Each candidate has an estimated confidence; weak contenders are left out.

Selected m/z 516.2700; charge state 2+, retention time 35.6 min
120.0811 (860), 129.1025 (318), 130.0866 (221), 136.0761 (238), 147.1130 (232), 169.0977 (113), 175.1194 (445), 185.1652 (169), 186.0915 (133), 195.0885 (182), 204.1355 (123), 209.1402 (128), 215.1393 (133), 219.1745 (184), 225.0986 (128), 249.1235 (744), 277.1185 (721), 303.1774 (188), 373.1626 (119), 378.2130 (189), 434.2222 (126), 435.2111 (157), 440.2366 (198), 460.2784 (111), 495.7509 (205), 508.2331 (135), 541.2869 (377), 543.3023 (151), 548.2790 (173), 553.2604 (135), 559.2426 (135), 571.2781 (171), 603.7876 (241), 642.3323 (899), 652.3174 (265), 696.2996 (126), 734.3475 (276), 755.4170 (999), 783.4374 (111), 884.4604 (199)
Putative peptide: FELTTHQR
Certainty: probable, 90%
Modified residues: none
Elemental formula: C45H70N14O14
Explained intensity: 56%
Bonds covered: 7 of 7
Protein match: Zinc finger protein 1 homolog (ZFP1, Q6P2D0)
Position in protein: 281-288
Stretches of unproven order: none
Labelled peaks: [(175.1194, "y1"), (303.1774, "y2"), (440.2366, "y3"), (541.2869, "y4"), (642.3323, "y5"), (755.4170, "y6"), (378.2130, "y6^2+"), (884.4604, "y7"), (277.1185, "b2"), (434.2222, "y7-17^2+"), (249.1235, "a2"), (215.1393, "LT internal"), (120.0811, "immonium F")]

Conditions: The specimen is from Homo sapiens. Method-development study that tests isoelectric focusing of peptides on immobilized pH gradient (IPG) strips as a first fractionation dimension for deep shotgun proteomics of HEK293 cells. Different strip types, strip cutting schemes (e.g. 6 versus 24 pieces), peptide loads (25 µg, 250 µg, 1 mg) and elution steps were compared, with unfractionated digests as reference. Recorded for this sample: run type: fraction series; strain: HEK293; material: cells; dose: 250 µg peptide; fraction: 06. Protein cleavage by trypsin. The experiment used HCD for fragmentation.